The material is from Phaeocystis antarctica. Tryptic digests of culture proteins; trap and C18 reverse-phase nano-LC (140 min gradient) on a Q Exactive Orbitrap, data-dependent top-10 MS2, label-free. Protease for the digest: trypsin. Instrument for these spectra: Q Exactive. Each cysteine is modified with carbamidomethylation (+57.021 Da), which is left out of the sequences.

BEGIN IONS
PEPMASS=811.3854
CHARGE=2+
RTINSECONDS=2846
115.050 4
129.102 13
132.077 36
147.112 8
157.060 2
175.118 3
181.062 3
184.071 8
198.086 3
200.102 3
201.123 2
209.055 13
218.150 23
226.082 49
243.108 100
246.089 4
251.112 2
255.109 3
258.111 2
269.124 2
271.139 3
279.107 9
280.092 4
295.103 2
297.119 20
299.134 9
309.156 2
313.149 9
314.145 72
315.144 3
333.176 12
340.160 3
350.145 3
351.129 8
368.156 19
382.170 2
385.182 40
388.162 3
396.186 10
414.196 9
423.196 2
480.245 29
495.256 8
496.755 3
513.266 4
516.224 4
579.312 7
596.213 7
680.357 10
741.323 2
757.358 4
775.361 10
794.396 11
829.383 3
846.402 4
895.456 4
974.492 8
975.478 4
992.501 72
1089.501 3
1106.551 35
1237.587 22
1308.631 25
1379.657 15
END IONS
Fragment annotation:
147.112 y1 +K
218.150 y2 +A
333.176 y3 +D
480.245 y4 +F
579.312 y5 +V
680.357 y6 +T
794.396 y7 +N
243.108 b2 +NQ
314.145 b3 +A
129.102 y1-H2O
201.123 y2-NH3
226.082 b2-NH3
297.119 b3-NH3
200.102 internal QA
299.134 internal SNP
Candidates:
1. NQASSNPENTVFDAK (confidence 0.90)
Modified residues: none; Molecular formula: C67H104N20O27; Monoisotopic mass: 1620.7380 Da; Precursor error: +11.3 ppm; Intensity explained: 45%; Backbone bonds with an ion: 9 of 14; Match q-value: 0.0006; Protein: Heat shock protein 70 (PANT1444_LOCUS8550, A0A7S0EHN2); Organism: Phaeocystis antarctica; Observed mass: 1620.756 Da